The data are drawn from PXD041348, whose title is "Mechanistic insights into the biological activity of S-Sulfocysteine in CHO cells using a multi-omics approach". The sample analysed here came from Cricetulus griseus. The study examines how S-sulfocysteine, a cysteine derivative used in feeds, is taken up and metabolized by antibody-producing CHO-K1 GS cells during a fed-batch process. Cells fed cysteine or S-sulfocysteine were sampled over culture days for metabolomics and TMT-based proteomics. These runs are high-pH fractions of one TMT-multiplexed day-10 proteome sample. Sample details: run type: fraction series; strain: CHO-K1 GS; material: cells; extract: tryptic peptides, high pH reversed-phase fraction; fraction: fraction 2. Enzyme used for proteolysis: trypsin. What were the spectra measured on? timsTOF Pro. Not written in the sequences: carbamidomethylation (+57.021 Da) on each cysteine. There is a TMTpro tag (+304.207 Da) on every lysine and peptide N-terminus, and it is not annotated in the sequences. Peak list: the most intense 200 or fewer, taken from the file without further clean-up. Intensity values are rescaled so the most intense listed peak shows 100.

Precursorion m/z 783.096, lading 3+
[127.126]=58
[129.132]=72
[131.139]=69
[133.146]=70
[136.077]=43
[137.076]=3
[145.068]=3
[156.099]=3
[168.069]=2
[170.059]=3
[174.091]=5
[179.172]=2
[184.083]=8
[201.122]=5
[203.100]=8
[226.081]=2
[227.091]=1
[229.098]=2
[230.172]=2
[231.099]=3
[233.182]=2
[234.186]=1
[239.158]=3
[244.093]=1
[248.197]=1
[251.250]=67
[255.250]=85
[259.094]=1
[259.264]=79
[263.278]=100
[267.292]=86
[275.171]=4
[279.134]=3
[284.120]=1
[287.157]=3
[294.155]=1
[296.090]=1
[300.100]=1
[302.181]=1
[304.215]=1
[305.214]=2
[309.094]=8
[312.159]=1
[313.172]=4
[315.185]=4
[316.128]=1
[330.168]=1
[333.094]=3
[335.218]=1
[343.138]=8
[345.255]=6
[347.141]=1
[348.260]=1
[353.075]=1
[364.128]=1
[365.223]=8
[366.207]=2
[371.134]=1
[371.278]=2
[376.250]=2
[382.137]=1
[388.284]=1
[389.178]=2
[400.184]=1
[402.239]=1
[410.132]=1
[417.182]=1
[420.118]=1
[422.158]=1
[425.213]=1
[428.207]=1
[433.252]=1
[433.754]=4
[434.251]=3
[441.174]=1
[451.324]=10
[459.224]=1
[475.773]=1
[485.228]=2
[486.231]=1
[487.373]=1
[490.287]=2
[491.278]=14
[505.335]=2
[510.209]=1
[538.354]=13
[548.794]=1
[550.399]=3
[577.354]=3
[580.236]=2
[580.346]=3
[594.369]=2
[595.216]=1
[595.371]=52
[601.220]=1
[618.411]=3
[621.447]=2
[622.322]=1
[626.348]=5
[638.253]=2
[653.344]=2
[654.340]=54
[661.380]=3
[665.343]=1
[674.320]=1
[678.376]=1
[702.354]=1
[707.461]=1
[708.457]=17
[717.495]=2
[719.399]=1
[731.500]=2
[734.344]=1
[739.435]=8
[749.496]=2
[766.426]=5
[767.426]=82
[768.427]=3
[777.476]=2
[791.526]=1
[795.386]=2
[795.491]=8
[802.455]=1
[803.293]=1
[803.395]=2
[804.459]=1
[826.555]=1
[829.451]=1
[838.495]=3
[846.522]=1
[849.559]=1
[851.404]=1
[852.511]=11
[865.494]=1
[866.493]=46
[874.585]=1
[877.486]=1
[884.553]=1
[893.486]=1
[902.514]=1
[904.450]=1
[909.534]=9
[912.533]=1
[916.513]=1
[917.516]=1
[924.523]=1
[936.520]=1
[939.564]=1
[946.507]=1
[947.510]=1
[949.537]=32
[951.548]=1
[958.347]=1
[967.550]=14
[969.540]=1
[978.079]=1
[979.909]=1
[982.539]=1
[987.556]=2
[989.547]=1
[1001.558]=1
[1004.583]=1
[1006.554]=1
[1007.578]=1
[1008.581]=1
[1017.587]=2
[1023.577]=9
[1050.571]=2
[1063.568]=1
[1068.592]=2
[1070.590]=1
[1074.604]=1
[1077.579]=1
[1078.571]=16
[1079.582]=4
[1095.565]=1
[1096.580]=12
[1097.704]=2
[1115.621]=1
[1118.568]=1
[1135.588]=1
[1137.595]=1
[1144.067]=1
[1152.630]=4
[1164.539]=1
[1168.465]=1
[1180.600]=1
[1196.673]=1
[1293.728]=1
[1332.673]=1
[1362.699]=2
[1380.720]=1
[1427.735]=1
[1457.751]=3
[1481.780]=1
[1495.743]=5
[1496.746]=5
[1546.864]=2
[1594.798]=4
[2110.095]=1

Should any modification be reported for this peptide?
No.

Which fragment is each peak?
* 451.324 = y1
* 538.354 = y2
* 595.371 = y3
* 708.457 = y4
* 795.491 = y5
* 852.511 = y6
* 909.534 = y7
* 1023.577 = y8
* 1152.630 = y9
* 626.348 = y10(2+)
* 1380.720 = y11
* 1481.780 = y12
* 376.250 = b1
* 491.278 = b2
* 654.340 = b3
* 767.426 = b4
* 866.493 = b5
* 967.550 = b6
* 1096.580 = b7
* 1495.743 = b11
* 577.354 = y3-18
* 777.476 = y5-18
* 1006.554 = y8-17
* 1135.588 = y9-17
* 1362.699 = y11-18
* 949.537 = b6-18
* 1078.571 = b7-18
* 348.260 = a1
* 739.435 = a4
* 838.495 = a5
* 1068.592 = a7
* 201.122 = internal VT
* 226.081 = internal EN-18
* 231.099 = internal TE
* 244.093 = internal EN
* 316.128 = internal NGGS
* 330.168 = internal VTE
* 400.184 = internal VENG
* 136.077 = Imm-Y
* 305.214 = cleaved tag
* 127.126 = reporter
* 129.132 = reporter
* 131.139 = reporter
* 133.146 = reporter
* 768.427 = b4 isotope
* 1079.582 = b7-18 isotope
* 1496.746 = b11 isotope

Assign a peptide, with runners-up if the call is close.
{"ADYLVTEVENGGSLGSK": 0.99}